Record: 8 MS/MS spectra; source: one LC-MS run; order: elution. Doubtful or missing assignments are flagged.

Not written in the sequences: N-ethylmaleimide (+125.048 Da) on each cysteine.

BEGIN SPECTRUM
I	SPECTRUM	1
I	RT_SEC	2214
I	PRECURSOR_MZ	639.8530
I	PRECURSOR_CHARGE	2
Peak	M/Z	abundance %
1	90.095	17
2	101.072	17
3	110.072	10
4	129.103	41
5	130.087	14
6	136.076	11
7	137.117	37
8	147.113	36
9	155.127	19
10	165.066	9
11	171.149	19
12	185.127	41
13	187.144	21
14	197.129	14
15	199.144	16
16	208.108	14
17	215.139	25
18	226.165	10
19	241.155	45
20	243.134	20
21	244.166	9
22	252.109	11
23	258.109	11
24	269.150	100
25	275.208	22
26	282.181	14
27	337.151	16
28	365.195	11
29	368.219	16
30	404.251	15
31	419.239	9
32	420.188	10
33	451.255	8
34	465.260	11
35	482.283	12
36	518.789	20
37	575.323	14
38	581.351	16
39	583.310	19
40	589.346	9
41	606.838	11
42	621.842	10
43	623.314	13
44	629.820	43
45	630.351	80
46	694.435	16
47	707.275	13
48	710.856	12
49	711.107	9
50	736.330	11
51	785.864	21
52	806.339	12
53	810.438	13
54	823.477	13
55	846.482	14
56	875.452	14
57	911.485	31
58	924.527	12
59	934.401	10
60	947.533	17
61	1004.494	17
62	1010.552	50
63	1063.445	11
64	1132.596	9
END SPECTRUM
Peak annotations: y1 147.11 | y2 275.21 | y3 404.25 | y6 810.44 | y7 911.49 | y8 1010.55 | b2 269.15 | b3 368.22 | b7 875.45 | b8 1004.49 | b9 1132.60 | y1-18 129.10 | y1-17 130.09 | y5-17 630.35 | b4-18 451.26 | a2 241.16 | imm Y 136.08
Match: [+26.0157]-IEVTYKDEKK 45%; none of these 55%

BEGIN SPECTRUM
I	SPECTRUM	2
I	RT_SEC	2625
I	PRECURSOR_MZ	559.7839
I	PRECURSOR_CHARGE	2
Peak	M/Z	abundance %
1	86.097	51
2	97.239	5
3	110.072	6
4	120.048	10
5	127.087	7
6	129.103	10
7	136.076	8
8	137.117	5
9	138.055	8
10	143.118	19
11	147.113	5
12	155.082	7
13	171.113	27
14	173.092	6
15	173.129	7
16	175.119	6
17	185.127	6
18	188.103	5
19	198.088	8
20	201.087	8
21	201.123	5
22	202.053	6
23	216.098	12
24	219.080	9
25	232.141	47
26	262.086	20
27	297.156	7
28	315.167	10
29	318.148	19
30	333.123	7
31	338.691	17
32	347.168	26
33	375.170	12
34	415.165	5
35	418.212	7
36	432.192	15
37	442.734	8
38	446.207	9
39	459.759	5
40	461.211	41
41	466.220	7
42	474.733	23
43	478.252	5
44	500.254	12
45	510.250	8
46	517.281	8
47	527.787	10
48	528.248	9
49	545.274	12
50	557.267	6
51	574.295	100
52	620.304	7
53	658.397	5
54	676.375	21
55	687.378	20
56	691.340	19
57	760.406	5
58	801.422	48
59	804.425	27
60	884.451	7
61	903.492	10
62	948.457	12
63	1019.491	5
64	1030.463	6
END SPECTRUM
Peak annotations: y1 175.12 | y2 232.14 | y3 347.17 | y4 461.21 | y5 574.30 | y6 687.38 | y7 801.42 | y8 948.46 | y8^2 474.73 | y9 1019.49 | y9^2 510.25 | b2 171.11 | b3 318.15 | b4 432.19 | b5 545.27 | y5-17 557.27 | y8-64^2 442.73 | y8-17^2 466.22 | y9-64^2 478.25 | b4-17 415.17 | b5-17 528.25 | a2 143.12 | a5 517.28 | precursor-64^2 527.79 | int(AM[+15.9949]) 219.08 | int(M[+15.9949]N) 262.09 | int(AM[+15.9949]N) 333.12 | int(M[+15.9949]NI) 375.17 | int(AM[+15.9949]NI) 446.21 | imm L/I 86.10
Match: VAM[+15.9949]NILNN[+0.9840]GR 99%
Molecular formula: C45H79N15O16S

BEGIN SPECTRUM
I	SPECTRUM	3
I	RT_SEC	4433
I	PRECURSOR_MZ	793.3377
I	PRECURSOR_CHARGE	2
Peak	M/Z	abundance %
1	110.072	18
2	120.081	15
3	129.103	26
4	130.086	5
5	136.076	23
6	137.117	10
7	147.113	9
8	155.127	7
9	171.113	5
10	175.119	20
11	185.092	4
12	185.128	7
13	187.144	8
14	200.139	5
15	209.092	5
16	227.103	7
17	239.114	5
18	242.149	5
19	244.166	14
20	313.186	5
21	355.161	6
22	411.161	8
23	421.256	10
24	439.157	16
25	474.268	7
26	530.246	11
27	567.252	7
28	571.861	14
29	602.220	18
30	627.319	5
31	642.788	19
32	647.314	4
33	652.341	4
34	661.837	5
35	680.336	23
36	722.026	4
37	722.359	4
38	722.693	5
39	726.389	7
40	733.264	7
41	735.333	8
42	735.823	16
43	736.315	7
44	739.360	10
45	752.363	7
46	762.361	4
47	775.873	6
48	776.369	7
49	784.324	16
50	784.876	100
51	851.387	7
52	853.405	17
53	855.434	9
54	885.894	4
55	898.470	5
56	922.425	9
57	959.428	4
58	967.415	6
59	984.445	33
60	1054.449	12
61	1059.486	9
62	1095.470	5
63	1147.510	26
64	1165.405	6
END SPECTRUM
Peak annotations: y1 175.12 | y3 421.26 | y6 752.36 | y7 853.41 | y8 984.45 | y9 1147.51 | y10^2 642.79 | y12^2 735.82 | b4 439.16 | b5 602.22 | b6 733.26 | b10 1165.41 | y5-18 647.31 | y6-17 735.33 | y8-17 967.42 | a4 411.16 | precursor-18^2 784.32 | imm H 110.07 | imm F 120.08 | imm Y 136.08
Match: N[+0.9840]GEHYMTSEDFVR 98%
Molecular formula: C67H96N18O25S

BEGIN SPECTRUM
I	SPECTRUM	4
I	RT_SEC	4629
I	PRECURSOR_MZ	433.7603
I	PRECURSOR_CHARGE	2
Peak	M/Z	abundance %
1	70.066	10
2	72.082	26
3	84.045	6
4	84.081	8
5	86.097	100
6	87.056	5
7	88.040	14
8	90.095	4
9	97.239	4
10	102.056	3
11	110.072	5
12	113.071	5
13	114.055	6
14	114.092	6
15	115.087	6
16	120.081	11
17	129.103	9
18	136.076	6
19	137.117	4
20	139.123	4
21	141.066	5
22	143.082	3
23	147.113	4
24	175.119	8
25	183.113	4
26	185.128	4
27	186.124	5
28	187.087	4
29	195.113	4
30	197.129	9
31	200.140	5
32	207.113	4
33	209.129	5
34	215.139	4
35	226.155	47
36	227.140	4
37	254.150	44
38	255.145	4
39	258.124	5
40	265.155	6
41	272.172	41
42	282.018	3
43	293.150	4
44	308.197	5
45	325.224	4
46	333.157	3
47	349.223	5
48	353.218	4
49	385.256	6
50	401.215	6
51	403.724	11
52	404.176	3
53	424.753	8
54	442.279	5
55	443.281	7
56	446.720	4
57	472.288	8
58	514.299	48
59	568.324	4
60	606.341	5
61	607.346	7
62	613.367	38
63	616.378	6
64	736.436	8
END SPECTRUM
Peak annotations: y1 175.12 | y2 272.17 | y3 401.22 | y4 514.30 | y5 613.37 | b1 141.07 | b2 254.15 | b3 353.22 | y2-17 255.15 | a1 113.07 | a2 226.16 | a3 325.22 | precursor-18^2 424.75 | imm P 70.07 | imm V 72.08 | imm E-18 84.05 | imm L/I 86.10 | imm N 87.06 | imm E 102.06
Match: [+26.0157]-NLVLEPR 85%; none of these 15%
Protein: T-complex protein 1 subunit gamma (CCT3, P48605)

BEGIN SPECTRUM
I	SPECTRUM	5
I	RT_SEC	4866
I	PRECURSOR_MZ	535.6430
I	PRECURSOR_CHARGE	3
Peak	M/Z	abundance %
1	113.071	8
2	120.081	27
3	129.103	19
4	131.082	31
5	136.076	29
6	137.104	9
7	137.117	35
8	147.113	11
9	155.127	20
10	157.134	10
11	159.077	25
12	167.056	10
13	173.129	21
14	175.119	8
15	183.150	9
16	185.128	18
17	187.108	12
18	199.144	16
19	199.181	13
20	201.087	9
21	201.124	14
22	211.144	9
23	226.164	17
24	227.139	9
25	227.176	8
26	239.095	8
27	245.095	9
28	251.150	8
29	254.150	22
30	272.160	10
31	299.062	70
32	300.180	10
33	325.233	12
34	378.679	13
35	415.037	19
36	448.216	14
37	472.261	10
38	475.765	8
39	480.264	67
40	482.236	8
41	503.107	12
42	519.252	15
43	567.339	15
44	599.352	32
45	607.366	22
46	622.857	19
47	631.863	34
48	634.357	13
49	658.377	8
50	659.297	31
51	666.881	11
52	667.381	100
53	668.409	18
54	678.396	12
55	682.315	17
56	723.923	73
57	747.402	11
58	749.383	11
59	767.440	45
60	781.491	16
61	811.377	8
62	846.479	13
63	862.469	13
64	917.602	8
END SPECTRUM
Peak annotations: y1 155.13 | y2 226.16 | y3 325.23 | y6 668.41 | y7 781.49 | y8 917.60 | y10^2 567.34 | y11^2 631.86 | y12^2 667.38 | y13^2 723.92 | y14^2 767.44 | b2 159.08 | b3 272.16 | y1-18 137.12 | y11-18^2 622.86 | y12-18^2 658.38 | b3-18 254.15 | a2 131.08 | int(ETDK[+8.0142]) 482.24
Match: ASLAETDK[+8.0142]ITLEVAK[+8.0142] 99%
Molecular formula: C57[13C]12H121N13[15N]4O25
Protein: V-type proton ATPase catalytic subunit A isoform 2 (Vha68-2, Q27331)

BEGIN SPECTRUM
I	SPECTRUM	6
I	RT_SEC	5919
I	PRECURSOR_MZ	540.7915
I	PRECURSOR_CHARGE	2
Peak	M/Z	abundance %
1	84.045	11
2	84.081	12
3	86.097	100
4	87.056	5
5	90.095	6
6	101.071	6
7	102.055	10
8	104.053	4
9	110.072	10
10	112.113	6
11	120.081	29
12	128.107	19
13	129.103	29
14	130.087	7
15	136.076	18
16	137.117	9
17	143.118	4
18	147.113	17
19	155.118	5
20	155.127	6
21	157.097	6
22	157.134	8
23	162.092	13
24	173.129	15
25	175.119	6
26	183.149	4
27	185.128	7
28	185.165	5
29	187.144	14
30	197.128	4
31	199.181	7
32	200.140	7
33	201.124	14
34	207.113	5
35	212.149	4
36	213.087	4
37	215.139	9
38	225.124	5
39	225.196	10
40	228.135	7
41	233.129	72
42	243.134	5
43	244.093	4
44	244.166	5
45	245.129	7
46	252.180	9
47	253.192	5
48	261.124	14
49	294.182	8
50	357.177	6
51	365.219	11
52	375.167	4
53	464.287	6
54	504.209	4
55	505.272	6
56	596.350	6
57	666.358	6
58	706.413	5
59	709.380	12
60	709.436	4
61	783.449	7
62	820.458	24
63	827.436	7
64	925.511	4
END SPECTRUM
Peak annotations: y1 147.11 | y2 294.18 | y3 365.22 | y4 464.29 | y6 706.41 | y7 820.46 | b2 261.12 | b3 375.17 | b4 504.21 | y1-18 129.10 | y1-17 130.09 | a2 233.13 | int(EL-28) 215.14 | int(EL-18) 225.12 | int(EL) 243.13 | int(NE) 244.09 | int(NEL) 357.18 | imm E-18 84.05 | imm K-17 84.08 | imm L/I 86.10 | imm N 87.06 | imm E 102.06 | imm F 120.08 | imm Y 136.08
Match: [+26.0157]-AYNELVAFK 80%; none of these 20%

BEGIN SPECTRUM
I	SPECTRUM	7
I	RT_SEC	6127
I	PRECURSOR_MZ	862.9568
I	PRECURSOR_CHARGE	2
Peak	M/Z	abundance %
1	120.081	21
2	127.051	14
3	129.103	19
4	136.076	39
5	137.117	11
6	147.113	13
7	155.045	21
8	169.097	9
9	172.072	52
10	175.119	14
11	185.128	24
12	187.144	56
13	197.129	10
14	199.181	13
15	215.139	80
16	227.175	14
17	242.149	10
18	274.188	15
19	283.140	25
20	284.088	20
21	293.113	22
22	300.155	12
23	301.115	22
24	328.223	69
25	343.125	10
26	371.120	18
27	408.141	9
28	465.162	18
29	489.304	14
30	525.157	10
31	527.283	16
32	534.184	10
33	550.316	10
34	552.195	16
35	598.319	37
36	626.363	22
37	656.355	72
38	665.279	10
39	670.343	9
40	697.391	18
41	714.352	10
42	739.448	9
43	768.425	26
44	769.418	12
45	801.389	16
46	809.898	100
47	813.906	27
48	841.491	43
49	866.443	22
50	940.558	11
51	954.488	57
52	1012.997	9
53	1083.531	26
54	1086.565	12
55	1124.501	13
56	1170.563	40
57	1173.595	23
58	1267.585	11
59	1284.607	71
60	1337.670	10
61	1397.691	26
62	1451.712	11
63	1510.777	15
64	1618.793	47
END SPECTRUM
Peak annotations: y1 185.13 | y2 300.16 | y4 527.28 | y5 598.32 | y6 697.39 | y7 768.43 | y9 954.49 | y10 1083.53 | y11 1170.56 | y12 1284.61 | y13 1397.69 | y14 1510.78 | b2 215.14 | b3 328.22 | y12-17 1267.59 | b2-18 197.13 | a2 187.14 | int(AVA) 242.15
Match: TILLNSEGEAVANLDR[+10.0083] 99%
Molecular formula: C66[13C]6H123N17[15N]4O27
Protein: Lamin Dm0 (Lam, P08928)

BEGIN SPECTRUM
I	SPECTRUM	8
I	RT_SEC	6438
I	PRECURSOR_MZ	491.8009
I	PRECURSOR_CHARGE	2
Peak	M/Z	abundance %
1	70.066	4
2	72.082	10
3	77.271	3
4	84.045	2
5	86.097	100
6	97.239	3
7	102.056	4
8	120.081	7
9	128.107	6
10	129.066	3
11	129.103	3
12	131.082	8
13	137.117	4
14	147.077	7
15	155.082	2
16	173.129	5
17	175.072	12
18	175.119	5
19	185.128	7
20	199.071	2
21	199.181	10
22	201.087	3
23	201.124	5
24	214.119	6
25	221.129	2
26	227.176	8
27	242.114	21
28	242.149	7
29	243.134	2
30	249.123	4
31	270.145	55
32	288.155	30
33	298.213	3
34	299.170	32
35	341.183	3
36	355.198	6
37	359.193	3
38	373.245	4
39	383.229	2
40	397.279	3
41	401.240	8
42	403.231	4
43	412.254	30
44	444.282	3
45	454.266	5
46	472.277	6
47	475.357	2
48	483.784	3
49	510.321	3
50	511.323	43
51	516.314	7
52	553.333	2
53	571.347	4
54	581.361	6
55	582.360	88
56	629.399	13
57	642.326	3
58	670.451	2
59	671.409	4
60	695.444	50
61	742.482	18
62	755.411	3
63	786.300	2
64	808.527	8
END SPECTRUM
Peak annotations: y1 185.13 | y2 242.15 | y3 299.17 | y4 412.25 | y5 511.32 | y6 582.36 | y7 695.44 | y8 808.53 | b2 175.07 | b3 288.16 | b4 401.24 | b5 472.28 | b6 571.35 | b3-18 270.15 | b4-18 383.23 | b5-18 454.27 | b6-18 553.33 | a2 147.08 | a4 373.25 | a5 444.28 | int(SL-28) 173.13 | int(LL-28) 199.18 | int(SL) 201.12 | int(LL) 227.18 | int(LLA) 298.21 | int(LLAV) 397.28 | imm V 72.08 | imm L/I 86.10
Match: SSLLAVLGGR[+10.0083] 99%
Molecular formula: C36[13C]6H77N9[15N]4O13

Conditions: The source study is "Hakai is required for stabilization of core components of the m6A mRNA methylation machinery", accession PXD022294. Sample species: Drosophila melanogaster. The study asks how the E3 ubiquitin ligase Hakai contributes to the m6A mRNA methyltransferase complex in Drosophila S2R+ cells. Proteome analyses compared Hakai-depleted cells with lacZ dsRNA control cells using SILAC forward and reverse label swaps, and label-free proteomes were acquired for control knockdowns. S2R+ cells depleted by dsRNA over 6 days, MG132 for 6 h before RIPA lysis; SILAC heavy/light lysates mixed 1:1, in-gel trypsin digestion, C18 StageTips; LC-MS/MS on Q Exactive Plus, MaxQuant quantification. Sample details: strain: S2R+; material: cells; silac mix: Hakai knockdown (heavy) vs lacZ control knockdown (light), forward. Enzymatic digestion was performed using trypsin. Instrument: Q Exactive Plus; fragmentation: HCD.